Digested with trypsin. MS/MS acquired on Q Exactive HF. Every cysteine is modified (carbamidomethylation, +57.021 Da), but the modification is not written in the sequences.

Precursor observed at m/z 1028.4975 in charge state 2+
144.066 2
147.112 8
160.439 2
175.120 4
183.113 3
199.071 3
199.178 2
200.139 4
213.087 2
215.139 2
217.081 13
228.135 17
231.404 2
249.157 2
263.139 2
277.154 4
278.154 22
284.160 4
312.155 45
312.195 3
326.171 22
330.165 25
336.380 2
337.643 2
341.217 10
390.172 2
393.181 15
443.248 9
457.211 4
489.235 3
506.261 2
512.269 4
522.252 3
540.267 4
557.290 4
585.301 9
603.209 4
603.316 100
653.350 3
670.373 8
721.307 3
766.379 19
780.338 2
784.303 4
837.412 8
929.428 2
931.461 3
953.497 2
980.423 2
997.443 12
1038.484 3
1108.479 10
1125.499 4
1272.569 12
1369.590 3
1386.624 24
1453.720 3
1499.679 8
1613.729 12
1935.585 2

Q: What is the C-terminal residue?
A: K (lysine).

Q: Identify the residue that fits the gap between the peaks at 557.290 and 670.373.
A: The residue matching the gap of 113.083 is leucine or isoleucine (L/I), residue mass 113.084.

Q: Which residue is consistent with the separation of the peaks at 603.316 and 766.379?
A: A residue mass of 163.063, that of tyrosine (Y), matches the observed gap of 163.063.

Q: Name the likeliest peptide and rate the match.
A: DTILNINFQCAYPLDMK
P(correct): 99%

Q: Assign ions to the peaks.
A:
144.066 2 unknown
147.112 8 y1
160.439 2 unknown
175.120 4 unknown
183.113 3 unknown
199.071 3 b2-H2O
199.178 2 unknown
200.139 4 int. LN-CO
213.087 2 unknown
215.139 2 int. TI
217.081 13 b2
228.135 17 int. LN
231.404 2 unknown
249.157 2 unknown
263.139 2 unknown
277.154 4 unknown
278.154 22 y2
284.160 4 unknown
312.155 45 b3-H2O
312.195 3 unknown
326.171 22 int. PLD
330.165 25 b3
336.380 2 unknown
337.643 2 unknown
341.217 10 int. ILN
390.172 2 unknown
393.181 15 y3
443.248 9 b4
457.211 4 int. PLDM
489.235 3 y4-NH3
506.261 2 y4
512.269 4 unknown
522.252 3 unknown
540.267 4 b5-NH3
557.290 4 b5
585.301 9 y5-H2O
603.209 4 unknown
603.316 100 y5
653.350 3 b6-NH3
670.373 8 b6
721.307 3 unknown
766.379 19 y6
780.338 2 unknown
784.303 4 unknown
837.412 8 y7
929.428 2 unknown
931.461 3 unknown
953.497 2 unknown
980.423 2 y8-NH3
997.443 12 y8
1038.484 3 unknown
1108.479 10 y9-NH3
1125.499 4 y9
1272.569 12 y10
1369.590 3 y11-NH3
1386.624 24 y11
1453.720 3 unknown
1499.679 8 y12
1613.729 12 y13
1935.585 2 unknown

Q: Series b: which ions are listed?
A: b2, b3, b4, b5 and b6.

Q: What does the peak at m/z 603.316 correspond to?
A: The annotation at m/z 603.316 is y5, which stands for the last 5 residues (PLDMK), charge 1+.